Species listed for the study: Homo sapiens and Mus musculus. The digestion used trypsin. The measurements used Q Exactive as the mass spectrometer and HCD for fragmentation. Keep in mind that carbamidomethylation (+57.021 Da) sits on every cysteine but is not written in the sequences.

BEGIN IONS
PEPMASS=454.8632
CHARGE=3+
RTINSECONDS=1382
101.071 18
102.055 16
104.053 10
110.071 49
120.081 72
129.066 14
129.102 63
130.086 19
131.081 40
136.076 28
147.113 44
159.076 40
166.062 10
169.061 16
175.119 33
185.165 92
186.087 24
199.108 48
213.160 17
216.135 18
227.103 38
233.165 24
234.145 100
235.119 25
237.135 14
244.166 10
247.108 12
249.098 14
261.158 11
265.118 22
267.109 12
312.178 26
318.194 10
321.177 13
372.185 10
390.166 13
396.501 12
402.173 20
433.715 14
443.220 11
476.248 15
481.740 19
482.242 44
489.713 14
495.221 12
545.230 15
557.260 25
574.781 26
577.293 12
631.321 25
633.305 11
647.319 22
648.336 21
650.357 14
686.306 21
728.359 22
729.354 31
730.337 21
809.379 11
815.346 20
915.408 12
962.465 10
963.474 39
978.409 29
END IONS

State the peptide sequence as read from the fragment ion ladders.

The precursor has m/z 454.8632 and charge 3+, which gives a neutral mass of 1361.568 Da.

From a start of water plus a proton (19.018), the y ions read from the C-terminal end:
y1 175.119: +156.101 = R
y2 312.178: +137.059 = H
y3 443.220: +131.042 = M
y4 557.260: +114.040 = N
y5 686.306: +129.046 = E
y6 815.346: +129.040 = E
y7 978.409: +163.063 = Y
What remains between the final y ion and the whole peptide (MH+)? 384.17 = an unresolved gap

The steps fix [384.17 Da]YEENMHR, where a mass stands for residues that they leave open.

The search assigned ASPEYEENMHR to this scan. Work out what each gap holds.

ASPE weighs 384.164, for the gap of 384.17.
Its calculated mass is 1361.567 Da, and the precursor gives 1361.568.

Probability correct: 99%
Fragment annotation:
ion	m/z
imm E	102.055
imm M	104.053
imm H	110.071
a2	131.081
imm Y	136.076
b2	159.076
y1	175.119
y2	312.178
internal PEY	390.166
y9^3	402.173
y3	443.220
y7^2	489.713
y8-18^2	545.230
y4	557.260
y5	686.306
y6	815.346
y7	978.409